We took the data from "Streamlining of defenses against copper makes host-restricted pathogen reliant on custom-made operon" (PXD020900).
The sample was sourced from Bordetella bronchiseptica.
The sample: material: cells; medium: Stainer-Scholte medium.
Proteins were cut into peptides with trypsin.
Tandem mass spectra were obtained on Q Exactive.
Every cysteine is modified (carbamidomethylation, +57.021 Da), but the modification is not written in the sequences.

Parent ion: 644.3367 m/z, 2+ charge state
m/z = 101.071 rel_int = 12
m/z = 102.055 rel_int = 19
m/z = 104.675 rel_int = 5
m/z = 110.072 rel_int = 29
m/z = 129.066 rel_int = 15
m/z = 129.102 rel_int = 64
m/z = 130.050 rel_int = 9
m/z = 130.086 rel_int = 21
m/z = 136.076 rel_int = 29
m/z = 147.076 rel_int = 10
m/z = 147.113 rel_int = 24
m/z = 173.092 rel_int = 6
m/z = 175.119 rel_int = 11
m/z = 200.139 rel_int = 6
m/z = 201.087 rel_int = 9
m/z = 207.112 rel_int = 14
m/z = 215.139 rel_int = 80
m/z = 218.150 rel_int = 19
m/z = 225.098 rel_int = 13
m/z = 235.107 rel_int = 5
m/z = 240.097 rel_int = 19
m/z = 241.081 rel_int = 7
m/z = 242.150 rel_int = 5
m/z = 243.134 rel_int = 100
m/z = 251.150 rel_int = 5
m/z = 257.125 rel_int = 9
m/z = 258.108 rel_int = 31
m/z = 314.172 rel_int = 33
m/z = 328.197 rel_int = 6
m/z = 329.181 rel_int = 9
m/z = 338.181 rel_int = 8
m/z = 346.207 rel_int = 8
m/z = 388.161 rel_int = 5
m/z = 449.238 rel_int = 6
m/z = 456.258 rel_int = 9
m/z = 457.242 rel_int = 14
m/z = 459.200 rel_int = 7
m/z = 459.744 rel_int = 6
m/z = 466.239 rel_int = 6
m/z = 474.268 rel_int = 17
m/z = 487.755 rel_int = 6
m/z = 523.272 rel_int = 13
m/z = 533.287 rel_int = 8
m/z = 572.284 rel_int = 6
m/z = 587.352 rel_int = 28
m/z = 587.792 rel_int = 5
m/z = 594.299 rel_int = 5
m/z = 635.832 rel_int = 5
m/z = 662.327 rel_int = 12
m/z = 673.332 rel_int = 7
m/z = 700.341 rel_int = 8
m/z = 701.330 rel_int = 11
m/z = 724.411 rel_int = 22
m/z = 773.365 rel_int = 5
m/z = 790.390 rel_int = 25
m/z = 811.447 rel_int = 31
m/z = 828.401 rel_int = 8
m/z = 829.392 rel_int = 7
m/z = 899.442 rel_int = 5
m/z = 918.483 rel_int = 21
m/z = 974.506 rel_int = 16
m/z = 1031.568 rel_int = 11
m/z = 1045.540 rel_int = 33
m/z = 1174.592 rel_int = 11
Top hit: IEAYSHLQQAK
Conf.: high
Formula: C57H90N16O18
Calculated mass: 1286.6619 Da
Intensity explained: 76%
Bonds covered: 10 of 10
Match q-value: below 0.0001
Matched peaks:
101.071,Imm-Q
102.055,Imm-E
110.072,Imm-H
129.102,y1-H2O
130.086,y1-NH3
136.076,Imm-Y
147.113,y1
173.092,int. EA-CO
200.139,y2-H2O
201.087,int. EA
207.112,int. AY-CO
215.139,a2
218.150,y2
225.098,int. SH
235.107,int. AY
242.150,int. LQ
243.134,b2
251.150,int. HL
257.125,int. QQ
314.172,b3
328.197,y3-H2O
329.181,y3-NH3
338.181,int. SHL
346.207,y3
388.161,int. YSH
456.258,y4-H2O
457.242,y4-NH3
459.200,int. AYSH
466.239,int. SHLQ
474.268,y4
487.755,y8(2+)
523.272,y9(2+)
587.352,y5
587.792,y10(2+)
635.832,precursor-NH3(2+)
673.332,a6
701.330,b6
724.411,y6
811.447,y7
974.506,y8
1045.540,y9
1174.592,y10
Apparently also in the isolation window: EQIKQEMINR, charge 2, m/z 644.84; its peaks: y1 175.119, b2 258.108, y4 533.287, y5 662.327, y6 790.390, y7 918.483, y8 1031.568